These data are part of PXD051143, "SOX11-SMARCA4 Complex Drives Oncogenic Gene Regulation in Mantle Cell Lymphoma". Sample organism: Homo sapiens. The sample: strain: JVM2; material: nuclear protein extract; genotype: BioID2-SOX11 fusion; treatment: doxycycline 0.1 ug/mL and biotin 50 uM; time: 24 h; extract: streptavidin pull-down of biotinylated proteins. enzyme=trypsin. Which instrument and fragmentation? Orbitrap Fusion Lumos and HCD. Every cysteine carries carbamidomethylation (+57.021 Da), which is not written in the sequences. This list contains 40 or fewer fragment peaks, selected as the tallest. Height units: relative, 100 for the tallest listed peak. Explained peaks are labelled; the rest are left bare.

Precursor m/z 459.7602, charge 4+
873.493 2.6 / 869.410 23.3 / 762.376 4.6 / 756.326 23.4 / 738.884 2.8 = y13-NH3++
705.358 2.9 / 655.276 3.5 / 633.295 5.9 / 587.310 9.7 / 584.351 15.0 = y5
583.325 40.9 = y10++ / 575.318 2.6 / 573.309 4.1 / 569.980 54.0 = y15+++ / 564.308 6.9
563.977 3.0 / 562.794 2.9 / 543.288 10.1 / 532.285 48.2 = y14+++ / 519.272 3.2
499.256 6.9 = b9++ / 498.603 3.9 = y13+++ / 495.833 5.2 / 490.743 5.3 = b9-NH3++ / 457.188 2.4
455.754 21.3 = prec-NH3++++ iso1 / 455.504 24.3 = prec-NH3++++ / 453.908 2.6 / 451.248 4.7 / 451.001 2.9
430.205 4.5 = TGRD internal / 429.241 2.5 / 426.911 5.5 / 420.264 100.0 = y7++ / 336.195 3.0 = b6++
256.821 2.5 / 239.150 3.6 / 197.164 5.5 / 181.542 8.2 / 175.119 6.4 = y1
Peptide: KLTGRDPNDVRPIQAR, probability 0.99
Modified residues: none
Monoisotopic mass: 1835.0126 Da
Precursor error: -0.5 ppm
Intensity explained: 69%
Bond coverage: 7 of 15
Order not shown by the fragments: G4-D6, P7-D9, V10-R11, P12-A15